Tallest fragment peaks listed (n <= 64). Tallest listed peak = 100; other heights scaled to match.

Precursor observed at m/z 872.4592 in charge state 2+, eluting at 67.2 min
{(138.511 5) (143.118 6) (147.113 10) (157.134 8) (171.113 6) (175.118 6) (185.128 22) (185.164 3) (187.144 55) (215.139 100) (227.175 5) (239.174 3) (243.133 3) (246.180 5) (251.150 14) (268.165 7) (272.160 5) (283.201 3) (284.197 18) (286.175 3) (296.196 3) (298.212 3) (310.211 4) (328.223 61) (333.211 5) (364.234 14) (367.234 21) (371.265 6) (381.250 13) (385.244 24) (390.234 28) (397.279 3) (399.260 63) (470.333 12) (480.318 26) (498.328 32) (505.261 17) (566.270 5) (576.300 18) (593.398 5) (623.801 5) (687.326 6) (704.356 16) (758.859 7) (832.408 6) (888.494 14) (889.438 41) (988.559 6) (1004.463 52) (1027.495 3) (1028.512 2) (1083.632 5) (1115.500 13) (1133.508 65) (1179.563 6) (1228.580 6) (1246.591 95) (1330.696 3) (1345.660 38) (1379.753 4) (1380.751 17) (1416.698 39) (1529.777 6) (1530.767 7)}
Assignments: 147.113 [y1 +K]; 246.180 [y2 +V]; 333.211 [y3 +S]; 390.234 [y4 +G]; 505.261 [y5 +D]; 576.300 [y6 +A]; 704.356 [y7 +Q]; 832.408 [y8 +Q]; 889.438 [y9 +G]; 1004.463 [y10 +N[+0.9840]]; 1133.508 [y11 +E]; 1246.591 [y12 +L]; 623.801 [y12^2+]; 1345.660 [y13 +V]; 1416.698 [y14 +A]; 1529.777 [y15 +I]; 215.139 [b2 +TL]; 328.223 [b3 +I]; 399.260 [b4 +A]; 498.328 [b5 +V]; 687.326 [y7-NH3]; 1115.500 [y11-H2O]; 1228.580 [y12-H2O]; 310.211 [b3-H2O]; 381.250 [b4-H2O]; 480.318 [b5-H2O]; 593.398 [b6-H2O]; 187.144 [a2]; 371.265 [a4]; 470.333 [a5]; 143.118 [internal AV-CO]; 157.134 [internal IA-CO]; 171.113 [internal AV]; 185.128 [internal IA]; 227.175 [internal LI]; 243.133 [internal LE]; 284.197 [internal IAV]; 298.212 [internal LIA]; 397.279 [internal LIAV]; 1530.767 [y15 isotope]
Call: TLIAVLEN[+0.9840]GQQADGSVK
Certainty: secure
Close rivals: none found
Formula: C74H126N20O28; Calculated mass: 1742.9050 Da; Precursor mass error: -0.7 ppm; Matched intensity: 84%; Cleavages seen: 15 of 16; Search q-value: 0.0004; Stretches of unproven order: T1-L2

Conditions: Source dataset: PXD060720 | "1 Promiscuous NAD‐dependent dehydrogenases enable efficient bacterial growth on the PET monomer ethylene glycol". The sample material stems from Paracoccus denitrificans SD1. Digestion protease: trypsin. Mass spectrometer: Orbitrap Exploris 480. Fragmentation method: HCD.